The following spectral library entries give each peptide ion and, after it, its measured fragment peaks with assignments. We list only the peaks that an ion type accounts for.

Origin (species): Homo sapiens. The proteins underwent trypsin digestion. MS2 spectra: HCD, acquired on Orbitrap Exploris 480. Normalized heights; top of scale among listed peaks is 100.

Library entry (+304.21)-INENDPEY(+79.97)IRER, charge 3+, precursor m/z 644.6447
102.0551(7.40%) "immonium E"
112.0870(3.92%) "immonium R-NH3"
175.1191(13.48%) "y(1)"
199.1080(7.11%) "int. PE-CO"
227.1029(4.61%) "int. PE"
244.0930(3.15%) "int. NE"
287.1773(3.60%) "y(4)(2+)"
304.1619(5.59%) "y(2)"
305.2148(5.53%) "whole tag"
390.3041(5.83%) "a(1)"
408.6923(9.41%) "y(5)(2+)"
418.2991(20.40%) "b(1)"
460.2634(3.01%) "y(3)"
470.1329(4.78%) "int. PEY(+79.97)"
473.1632(2.66%) "int. NEND"
473.2136(2.36%) "y(6)(2+)"
512.7349(3.96%) "y(7)-H2O(2+)"
513.2269(12.36%) "y(7)-NH3(2+)"
521.7402(100.00%) "y(7)(2+)"
532.3422(15.94%) "b(2)"
556.3208(3.21%) "y(4)-NH3"
573.3475(3.63%) "y(4)"
611.9865(2.55%) "p-H3PO4(3+)"
633.3900(3.45%) "a(3)"
638.9695(4.44%) "p-NH3(3+)"
661.3849(13.40%) "b(3)"
757.8182(3.08%) "y(11)(2+)"
775.4277(5.04%) "b(4)"
799.3506(3.89%) "y(5)-NH3"
816.3774(11.58%) "y(5)"
868.3610(3.65%) "int. PEY(+79.97)IRE"
873.4282(4.99%) "b(5)-NH3"
890.4548(37.13%) "b(5)"
928.3936(4.25%) "y(6)-NH3"
945.4202(10.30%) "y(6)"
1025.4463(11.17%) "y(7)-NH3"
1042.4730(30.86%) "y(7)"
1157.5009(2.88%) "y(8)"
Certainty: secure, 99%